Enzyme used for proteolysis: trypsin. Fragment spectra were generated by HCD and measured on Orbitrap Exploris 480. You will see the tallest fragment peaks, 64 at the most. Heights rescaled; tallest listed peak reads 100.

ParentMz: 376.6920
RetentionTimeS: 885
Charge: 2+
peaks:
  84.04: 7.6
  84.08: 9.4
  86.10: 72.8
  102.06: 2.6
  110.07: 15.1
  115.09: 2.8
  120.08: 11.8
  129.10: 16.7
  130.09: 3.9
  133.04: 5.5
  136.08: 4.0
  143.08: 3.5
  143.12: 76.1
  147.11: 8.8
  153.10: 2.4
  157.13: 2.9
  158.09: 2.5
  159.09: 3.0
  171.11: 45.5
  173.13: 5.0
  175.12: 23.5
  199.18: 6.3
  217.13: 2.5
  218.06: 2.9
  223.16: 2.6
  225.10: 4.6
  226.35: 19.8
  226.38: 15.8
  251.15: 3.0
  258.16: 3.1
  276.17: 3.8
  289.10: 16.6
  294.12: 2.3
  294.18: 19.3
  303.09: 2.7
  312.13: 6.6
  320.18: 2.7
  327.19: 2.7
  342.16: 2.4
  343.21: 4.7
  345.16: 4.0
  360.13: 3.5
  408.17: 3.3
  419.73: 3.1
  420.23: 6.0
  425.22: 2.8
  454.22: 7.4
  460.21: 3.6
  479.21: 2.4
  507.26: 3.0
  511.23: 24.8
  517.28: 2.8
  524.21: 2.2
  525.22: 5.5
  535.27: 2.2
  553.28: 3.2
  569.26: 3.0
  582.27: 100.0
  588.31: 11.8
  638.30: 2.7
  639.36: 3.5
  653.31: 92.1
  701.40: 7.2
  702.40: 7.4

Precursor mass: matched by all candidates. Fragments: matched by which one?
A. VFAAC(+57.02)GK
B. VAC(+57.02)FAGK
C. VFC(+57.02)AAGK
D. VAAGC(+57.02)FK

D, i.e. VAAGC(+57.02)FK. b and y ions matched: 2 for A, 4 for B, 2 for C and 7 for D.

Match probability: 0.99
Assignments:
  147.11 y1 +K
  294.18 y2 +F
  454.22 y3 +C(+57.02)
  511.23 y4 +G
  582.27 y5 +A
  653.31 y6 +A
  171.11 b2 +VA
  129.10 y1-H2O
  130.09 y1-NH3
  276.17 y2-H2O
  153.10 b2-H2O
  143.12 a2
  115.09 int AA-CO
  143.08 int AA
  218.06 int GC(+57.02)
  289.10 int AGC(+57.02)
  360.13 int AAGC(+57.02)
  84.08 immonium K-NH3
  120.08 immonium F
  133.04 immonium C(cam)